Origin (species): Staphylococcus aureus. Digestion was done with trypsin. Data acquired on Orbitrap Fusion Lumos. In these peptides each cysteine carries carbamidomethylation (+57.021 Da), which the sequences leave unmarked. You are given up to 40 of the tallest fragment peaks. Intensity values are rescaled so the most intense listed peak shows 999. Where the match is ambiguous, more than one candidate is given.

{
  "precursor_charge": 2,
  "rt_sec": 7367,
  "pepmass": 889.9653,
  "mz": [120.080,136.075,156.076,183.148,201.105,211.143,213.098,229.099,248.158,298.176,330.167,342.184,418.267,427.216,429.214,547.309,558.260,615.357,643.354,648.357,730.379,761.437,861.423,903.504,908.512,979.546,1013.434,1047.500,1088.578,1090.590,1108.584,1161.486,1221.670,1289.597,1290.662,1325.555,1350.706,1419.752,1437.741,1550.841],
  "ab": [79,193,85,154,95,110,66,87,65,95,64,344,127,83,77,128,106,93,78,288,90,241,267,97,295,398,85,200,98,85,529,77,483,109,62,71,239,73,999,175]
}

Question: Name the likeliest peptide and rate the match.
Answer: MPISELEAFLTEK(+42.01)TK [fairly confident]

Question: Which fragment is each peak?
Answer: [(120.080, "imm F"), (183.148, "int PI-CO"), (201.105, "a2"), (211.143, "int PI"), (229.099, "b2"), (248.158, "y2"), (298.176, "int PIS"), (330.167, "int ISE"), (342.184, "b3"), (418.267, "y3"), (427.216, "int PISE"), (429.214, "b4"), (547.309, "y4"), (558.260, "b5"), (648.357, "y5"), (761.437, "y6"), (908.512, "y7"), (979.546, "y8"), (1090.590, "y9-H2O"), (1108.584, "y9"), (1221.670, "y10"), (1350.706, "y11"), (1419.752, "y12-H2O"), (1437.741, "y12"), (1550.841, "y13")]

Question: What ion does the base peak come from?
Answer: mz=1437.741; ion=y12; description=the last 12 residues (SELEAFLTEKTK), charge 1+

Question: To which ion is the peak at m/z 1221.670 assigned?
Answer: Ion: y10. m/z: 1221.670. Corresponds to the last 10 residues (LEAFLTEKTK), charge 1+.

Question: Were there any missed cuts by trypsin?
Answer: None.